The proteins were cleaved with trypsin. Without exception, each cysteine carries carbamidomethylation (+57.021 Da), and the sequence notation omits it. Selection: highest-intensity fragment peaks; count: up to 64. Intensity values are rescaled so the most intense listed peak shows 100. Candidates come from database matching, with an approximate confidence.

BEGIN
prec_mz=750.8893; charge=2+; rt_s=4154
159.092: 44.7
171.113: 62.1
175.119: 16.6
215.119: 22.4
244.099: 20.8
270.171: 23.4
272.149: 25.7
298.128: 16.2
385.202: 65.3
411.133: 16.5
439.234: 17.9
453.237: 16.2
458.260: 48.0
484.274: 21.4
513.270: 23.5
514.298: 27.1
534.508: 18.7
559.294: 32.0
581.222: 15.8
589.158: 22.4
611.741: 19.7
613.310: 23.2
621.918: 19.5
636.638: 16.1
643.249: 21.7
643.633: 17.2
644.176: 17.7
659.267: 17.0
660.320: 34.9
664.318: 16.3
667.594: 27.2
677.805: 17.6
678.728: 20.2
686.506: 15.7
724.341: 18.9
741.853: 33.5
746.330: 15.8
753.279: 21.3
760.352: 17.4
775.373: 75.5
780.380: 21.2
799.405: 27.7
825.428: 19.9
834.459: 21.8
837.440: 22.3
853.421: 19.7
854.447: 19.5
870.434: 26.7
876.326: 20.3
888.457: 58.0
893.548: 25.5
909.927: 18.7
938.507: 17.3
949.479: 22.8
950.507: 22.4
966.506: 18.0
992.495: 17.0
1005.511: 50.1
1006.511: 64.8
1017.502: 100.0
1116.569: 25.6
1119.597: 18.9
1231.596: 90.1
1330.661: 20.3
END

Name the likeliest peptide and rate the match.
#1 GLVDVELDTTPWR [almost certain]

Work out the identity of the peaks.
159.092: imm. W, 171.113: b2, 175.119: y1, 484.274: b5, 559.294: y4, 613.310: b6, 775.373: y6, 888.457: y7, 1017.502: y8, 1116.569: y9, 1231.596: y10, 1330.661: y11

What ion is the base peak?
Peak at m/z 1017.502, assigned y8: the last 8 residues (ELDTTPWR), charge 1+.